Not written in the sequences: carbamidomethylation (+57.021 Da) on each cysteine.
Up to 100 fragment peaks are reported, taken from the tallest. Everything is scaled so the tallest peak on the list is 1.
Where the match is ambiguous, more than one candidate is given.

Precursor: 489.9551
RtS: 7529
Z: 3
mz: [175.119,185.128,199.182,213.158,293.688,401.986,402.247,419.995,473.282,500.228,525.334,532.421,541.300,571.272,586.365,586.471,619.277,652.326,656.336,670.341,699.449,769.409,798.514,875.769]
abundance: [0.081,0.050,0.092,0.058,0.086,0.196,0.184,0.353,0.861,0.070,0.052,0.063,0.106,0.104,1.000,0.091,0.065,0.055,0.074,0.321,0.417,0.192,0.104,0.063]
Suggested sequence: VGIEAAEVLLANLR
Reliability: 99%
Modifications: none
Bonds covered: 7 of 13
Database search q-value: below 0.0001
Observed mass: 1466.843 Da
Order not shown by the fragments: V1-A6, N12-L13
Identified fragments: y(1) 175.119; y(3) 402.247; y(4) 473.282; y(5) 586.365; y(5)^2 293.688; y(6) 699.449; y(7) 798.514; b(6) 541.300; b(7) 670.341; b(8) 769.409; b(7)-H2O 652.326; int LA 185.128; int VL 213.158

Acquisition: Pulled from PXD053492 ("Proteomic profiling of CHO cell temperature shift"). The sample comes from Cricetulus griseus. Conditions of this sample: strain: CHO-K1 (monoclonal antibody producing); material: cells; medium: SFM-II; treatment: 37 °C (no shift). Peptides were generated by digestion with trypsin. The fragmentation method was HCD, and the measurements were made on Orbitrap Eclipse.